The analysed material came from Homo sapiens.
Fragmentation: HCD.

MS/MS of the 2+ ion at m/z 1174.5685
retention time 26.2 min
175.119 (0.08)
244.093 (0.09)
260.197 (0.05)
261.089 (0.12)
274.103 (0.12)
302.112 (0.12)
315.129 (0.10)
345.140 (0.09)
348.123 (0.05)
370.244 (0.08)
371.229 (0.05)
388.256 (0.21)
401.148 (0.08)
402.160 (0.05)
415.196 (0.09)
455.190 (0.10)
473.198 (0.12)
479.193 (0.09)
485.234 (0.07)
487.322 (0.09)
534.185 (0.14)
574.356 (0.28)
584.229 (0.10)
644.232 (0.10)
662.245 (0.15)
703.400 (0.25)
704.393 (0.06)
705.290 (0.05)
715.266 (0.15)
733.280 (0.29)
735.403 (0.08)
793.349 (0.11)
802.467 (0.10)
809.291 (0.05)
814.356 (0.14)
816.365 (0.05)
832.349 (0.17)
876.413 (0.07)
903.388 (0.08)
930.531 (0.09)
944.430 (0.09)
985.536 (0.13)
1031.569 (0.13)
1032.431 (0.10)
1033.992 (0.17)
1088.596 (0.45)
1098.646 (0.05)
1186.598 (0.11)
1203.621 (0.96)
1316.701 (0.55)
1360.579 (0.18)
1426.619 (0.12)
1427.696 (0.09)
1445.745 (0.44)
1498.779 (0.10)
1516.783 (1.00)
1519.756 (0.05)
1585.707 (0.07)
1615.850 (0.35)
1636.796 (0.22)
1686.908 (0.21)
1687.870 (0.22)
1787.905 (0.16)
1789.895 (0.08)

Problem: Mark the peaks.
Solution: 260.197 y2 +LK; 388.256 y3 +Q; 487.322 y4 +V; 574.356 y5 +S; 703.400 y6 +E; 802.467 y7 +V; 930.531 y8 +Q; 1031.569 y9 +T; 1088.596 y10 +G; 1203.621 y11 +N[Deamidated]; 1316.701 y12 +L; 1445.745 y13 +E; 1516.783 y14 +A; 1615.850 y15 +V; 261.089 b2 +ME; 348.123 b3 +S; 534.185 b5 +AD; 662.245 b6 +Q; 733.280 b7 +A; 832.349 b8 +V; 903.388 b9 +A; 1032.431 b10 +E; 370.244 y3-H2O; 371.229 y3-NH3; 1186.598 y11-NH3; 1498.779 y14-H2O; 401.148 b4-H2O; 644.232 b6-H2O; 715.266 b7-H2O; 705.290 a7; 244.093 internal-DQ; 274.103 internal-SAD; 315.129 internal-ADQ; 402.160 internal-SADQ

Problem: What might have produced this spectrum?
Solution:
1) MESADQAVAELN[Deamidated]GTQVESVQLK (confidence 0.99)

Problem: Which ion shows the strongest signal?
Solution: What appears at m/z 1516.783 is y14, namely the last 14 residues (AELNGTQVESVQLK), charge 1+.

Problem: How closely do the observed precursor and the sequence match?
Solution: Expected m/z 1174.5679; deviation +0.5 ppm.

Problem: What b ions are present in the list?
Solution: b2, b3, b5, b6, b7, b8, b9 and b10.